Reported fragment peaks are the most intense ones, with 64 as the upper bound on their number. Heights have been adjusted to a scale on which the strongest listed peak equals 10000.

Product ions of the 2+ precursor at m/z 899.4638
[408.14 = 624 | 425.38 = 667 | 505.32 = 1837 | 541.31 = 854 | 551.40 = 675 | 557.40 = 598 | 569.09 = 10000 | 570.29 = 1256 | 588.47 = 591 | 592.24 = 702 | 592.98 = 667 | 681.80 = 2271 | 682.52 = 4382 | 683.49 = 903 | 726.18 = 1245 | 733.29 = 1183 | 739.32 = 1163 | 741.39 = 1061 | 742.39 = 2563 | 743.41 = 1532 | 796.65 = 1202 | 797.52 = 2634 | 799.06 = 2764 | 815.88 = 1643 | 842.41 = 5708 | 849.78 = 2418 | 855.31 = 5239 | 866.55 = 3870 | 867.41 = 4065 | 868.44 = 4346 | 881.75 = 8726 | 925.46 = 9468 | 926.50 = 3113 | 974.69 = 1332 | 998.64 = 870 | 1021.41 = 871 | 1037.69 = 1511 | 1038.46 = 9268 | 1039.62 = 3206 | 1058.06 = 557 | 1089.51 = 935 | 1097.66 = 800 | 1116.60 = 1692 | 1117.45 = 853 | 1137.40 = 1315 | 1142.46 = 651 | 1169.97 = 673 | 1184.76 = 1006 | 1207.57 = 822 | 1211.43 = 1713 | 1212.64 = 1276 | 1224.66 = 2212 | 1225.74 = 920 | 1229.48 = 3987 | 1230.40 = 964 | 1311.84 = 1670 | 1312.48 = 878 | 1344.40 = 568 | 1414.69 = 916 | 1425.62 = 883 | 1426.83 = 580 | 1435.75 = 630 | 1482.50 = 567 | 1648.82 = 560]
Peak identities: 551.40 y5-H2O, 557.40 b6-NH3, 569.09 y5 or y11²⁺, 682.52 y6, 683.49 y6+i, 742.39 b8-H2O, 797.52 y7, 868.44 y8, 925.46 y9, 926.50 y9+i, 1038.46 y10, 1039.62 y10+i, 1116.60 b12, 1117.45 b12+i, 1137.40 y11, 1207.57 y12-NH3, 1224.66 y12, 1225.74 y12+i, 1229.48 b13, 1230.40 b13+i, 1311.84 y13, 1425.62 y14
First choice: LASTNSSVLGADLPSSM(+15.99)K(+4.03), 0.99
Chemical formula: C74H124[2H]4N20O29S; Mass error: +0.1 ppm; Intensity explained: 49%; Bonds covered: 10 of 17; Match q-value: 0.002; Protein's organism: Homo sapiens

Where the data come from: Taxonomy: Homo sapiens. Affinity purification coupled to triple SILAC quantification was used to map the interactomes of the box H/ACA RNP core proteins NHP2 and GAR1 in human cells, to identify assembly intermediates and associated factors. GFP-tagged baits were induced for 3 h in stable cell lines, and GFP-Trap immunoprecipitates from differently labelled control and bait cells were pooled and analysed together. Conditions of this sample: strain: HEK293 Flp-In T-REx; material: GFP-Trap immunoprecipitate from whole-cell extract; treatment: doxycycline induction of GFP-tagged bait; time: 3 h induction; extract: SDS-PAGE gel slices, in-gel trypsin digest; mixed silac conditions: parental control cells (light), GFP-NHP2 (medium), GFP-GAR1 (heavy). The protease used was trypsin. The measurements were made on LTQ Orbitrap Elite. Expect fragment mass errors of up to 0.5 m/z.